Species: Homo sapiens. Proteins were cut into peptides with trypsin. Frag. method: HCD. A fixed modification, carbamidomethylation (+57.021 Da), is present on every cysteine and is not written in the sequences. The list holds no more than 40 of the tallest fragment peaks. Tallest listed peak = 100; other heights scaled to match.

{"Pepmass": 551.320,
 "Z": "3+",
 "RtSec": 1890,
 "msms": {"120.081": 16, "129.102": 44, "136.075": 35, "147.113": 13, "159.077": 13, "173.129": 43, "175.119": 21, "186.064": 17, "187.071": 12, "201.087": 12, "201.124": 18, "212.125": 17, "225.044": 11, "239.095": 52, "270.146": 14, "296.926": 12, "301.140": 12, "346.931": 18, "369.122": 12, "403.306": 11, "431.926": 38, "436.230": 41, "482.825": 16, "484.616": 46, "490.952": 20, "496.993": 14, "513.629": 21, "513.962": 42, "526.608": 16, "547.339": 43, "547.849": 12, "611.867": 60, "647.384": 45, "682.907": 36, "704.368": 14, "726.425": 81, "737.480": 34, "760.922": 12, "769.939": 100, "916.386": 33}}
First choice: LSSAAEEKVPVIRPR 0.90
Formula: C72H126N22O22 | Explained intensity: 55% | Cleavages seen: 9 of 14 | Organism: Homo sapiens | Neutral mass: 1650.938 Da
Peak identities: 159.077 = internal SA; 173.129 = a2+; 175.119 = y1+; 201.087 = internal AE; 201.124 = b2+; 270.146 = b3-H2O+; 482.825 = y8++; 484.616 = y13+++; 513.629 = y14+++; 547.339 = y9++; 611.867 = y10++; 647.384 = y11++; 682.907 = y12++; 726.425 = y13++; 737.480 = y6+; 760.922 = y14-H2O++; 769.939 = y14++